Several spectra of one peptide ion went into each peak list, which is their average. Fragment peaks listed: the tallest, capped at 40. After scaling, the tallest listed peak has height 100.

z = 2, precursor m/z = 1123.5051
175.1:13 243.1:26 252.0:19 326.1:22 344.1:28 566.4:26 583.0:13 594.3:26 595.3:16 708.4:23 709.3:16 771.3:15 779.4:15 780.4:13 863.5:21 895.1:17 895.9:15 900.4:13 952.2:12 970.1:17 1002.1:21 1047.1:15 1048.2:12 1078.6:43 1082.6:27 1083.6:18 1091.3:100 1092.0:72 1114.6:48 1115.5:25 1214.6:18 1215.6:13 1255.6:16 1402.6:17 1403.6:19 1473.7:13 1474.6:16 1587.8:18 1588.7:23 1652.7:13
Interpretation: IETLHN(deam)AFNSAM(ox)ESTGYTSR - 0.65 / IETLHNAFN(deam)SAM(ox)ESTGYTSR - 0.30
Ions assigned for the leading candidate: {"y1": 175.1, "b2": 243.1, "b3-H2O": 326.1, "b3": 344.1, "a5": 566.4, "y5": 583.0, "b5": 594.3, "y7": 771.3, "y16^2": 895.9, "y8": 900.4, "y17^2": 952.2, "parent-H2O^2": 1114.6, "y15": 1652.7}

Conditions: In terms of species, the sample is from Zea mays. Fragmentation technique: HCD. Expect fragment mass errors of up to 0.5 m/z.